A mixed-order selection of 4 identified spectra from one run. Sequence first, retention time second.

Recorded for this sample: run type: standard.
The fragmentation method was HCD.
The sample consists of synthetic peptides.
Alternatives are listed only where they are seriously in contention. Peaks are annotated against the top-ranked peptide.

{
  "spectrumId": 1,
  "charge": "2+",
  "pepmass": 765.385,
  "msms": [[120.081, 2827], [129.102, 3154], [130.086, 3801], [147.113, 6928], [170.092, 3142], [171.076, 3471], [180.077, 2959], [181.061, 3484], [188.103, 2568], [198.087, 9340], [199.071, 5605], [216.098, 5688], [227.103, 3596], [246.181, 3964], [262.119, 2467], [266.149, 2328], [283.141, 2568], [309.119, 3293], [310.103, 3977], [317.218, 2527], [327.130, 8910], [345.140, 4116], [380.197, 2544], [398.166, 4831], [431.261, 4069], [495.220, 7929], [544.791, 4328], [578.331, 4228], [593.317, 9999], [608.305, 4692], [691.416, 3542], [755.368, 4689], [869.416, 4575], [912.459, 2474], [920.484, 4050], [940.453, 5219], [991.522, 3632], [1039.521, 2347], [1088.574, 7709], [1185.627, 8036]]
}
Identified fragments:
m/z 147.113: y1
m/z 246.181: y2
m/z 317.218: y3
m/z 431.261: y4
m/z 578.331: y5
m/z 691.416: y6
m/z 920.484: y8
m/z 991.522: y9
m/z 1088.574: y10
m/z 544.791: y10 2+
m/z 1185.627: y11
m/z 593.317: y11 2+
m/z 216.098: b2
m/z 345.140: b3
m/z 129.102: y1-H2O
m/z 130.086: y1-NH3
m/z 198.087: b2-H2O
m/z 199.071: b2-NH3
m/z 327.130: b3-H2O
m/z 188.103: a2
m/z 227.103: internal EP
m/z 262.119: internal FN
m/z 266.149: internal PPA
m/z 283.141: internal PAN
m/z 398.166: internal PAND
m/z 495.220: internal PPAND
m/z 608.305: internal PPANDL
m/z 120.081: imm F
Plausible peptides:
1. QSEPPANDLFNAVK, probability 99%
RT (min): 37.6

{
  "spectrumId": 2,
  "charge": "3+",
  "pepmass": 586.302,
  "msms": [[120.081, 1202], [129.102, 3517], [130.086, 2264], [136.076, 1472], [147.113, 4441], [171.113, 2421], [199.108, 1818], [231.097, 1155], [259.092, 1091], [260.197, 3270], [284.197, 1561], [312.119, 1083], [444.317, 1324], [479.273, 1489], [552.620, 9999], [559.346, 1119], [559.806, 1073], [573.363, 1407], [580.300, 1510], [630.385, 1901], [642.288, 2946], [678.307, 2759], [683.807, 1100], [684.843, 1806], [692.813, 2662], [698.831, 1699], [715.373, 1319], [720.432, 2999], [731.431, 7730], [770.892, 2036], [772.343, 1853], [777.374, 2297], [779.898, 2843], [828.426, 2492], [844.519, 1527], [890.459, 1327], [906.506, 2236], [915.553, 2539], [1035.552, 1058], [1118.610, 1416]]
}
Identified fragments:
m/z 147.113: y1
m/z 260.197: y2
m/z 444.317: y4
m/z 573.363: y5
m/z 720.432: y6
m/z 906.506: y7
m/z 1035.552: y8
m/z 715.373: y11 2+
m/z 779.898: y12 2+
m/z 828.426: y13 2+
m/z 552.620: y13 3+
m/z 199.108: b2
m/z 692.813: b11 2+
m/z 129.102: y1-H2O
m/z 130.086: y1-NH3
m/z 770.892: y12-H2O 2+
m/z 683.807: b11-H2O 2+
m/z 171.113: a2
m/z 580.300: precursor-H2O 3+
m/z 231.097: internal EE-CO
m/z 259.092: internal EE
m/z 120.081: imm F
Plausible peptides:
1. TPEEKHEWFEAILK, probability 99%
RT (min): 39.0

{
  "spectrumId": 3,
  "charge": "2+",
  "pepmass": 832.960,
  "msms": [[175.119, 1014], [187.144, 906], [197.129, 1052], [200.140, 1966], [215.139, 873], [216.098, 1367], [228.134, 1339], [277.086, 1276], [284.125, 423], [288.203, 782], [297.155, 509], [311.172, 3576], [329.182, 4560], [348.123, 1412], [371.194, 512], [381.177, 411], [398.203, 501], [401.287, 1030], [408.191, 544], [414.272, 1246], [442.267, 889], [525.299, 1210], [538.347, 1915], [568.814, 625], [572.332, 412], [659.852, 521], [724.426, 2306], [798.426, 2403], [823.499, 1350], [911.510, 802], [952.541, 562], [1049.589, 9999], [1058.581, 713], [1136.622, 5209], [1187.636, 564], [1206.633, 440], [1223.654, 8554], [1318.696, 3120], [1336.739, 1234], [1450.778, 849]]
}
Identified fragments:
m/z 175.119: y1
m/z 288.203: y2
m/z 401.287: y3
m/z 538.347: y4
m/z 724.426: y5
m/z 823.499: y6
m/z 952.541: y7
m/z 1049.589: y8
m/z 525.299: y8 2+
m/z 1136.622: y9
m/z 568.814: y9 2+
m/z 1223.654: y10
m/z 1336.739: y11
m/z 1450.778: y12
m/z 215.139: b2
m/z 329.182: b3
m/z 442.267: b4
m/z 1206.633: y10-NH3
m/z 197.129: b2-H2O
m/z 311.172: b3-H2O
m/z 187.144: a2
m/z 414.272: a4
m/z 200.140: internal NL-CO
m/z 216.098: internal TN
m/z 228.134: internal NL
Plausible peptides:
1. LTNLSSPEVWHLLR, probability 99%
RT (min): 44.3

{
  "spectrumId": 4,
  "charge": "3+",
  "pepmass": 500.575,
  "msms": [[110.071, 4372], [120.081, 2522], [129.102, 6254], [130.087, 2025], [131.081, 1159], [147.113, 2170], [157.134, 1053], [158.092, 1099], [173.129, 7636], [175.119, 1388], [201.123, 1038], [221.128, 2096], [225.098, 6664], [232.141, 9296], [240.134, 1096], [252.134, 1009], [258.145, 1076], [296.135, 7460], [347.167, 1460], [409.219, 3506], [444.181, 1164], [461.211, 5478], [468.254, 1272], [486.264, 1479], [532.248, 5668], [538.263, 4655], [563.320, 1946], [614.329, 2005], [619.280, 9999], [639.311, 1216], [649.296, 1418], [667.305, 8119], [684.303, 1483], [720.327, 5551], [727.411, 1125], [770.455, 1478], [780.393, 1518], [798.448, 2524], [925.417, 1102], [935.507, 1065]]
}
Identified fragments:
m/z 175.119: y1
m/z 232.141: y2
m/z 347.167: y3
m/z 461.211: y4
m/z 532.248: y5
m/z 619.280: y6
m/z 720.327: y7
m/z 225.098: b2
m/z 296.135: b3
m/z 409.219: b4
m/z 538.263: b5
m/z 667.305: b6
m/z 780.393: b7
m/z 158.092: y1-NH3
m/z 444.181: y4-NH3
m/z 649.296: b6-H2O
m/z 639.311: a6
m/z 110.071: imm H
Plausible peptides:
1. SHALEELTSANDGR, probability 99%
RT (min): 24.2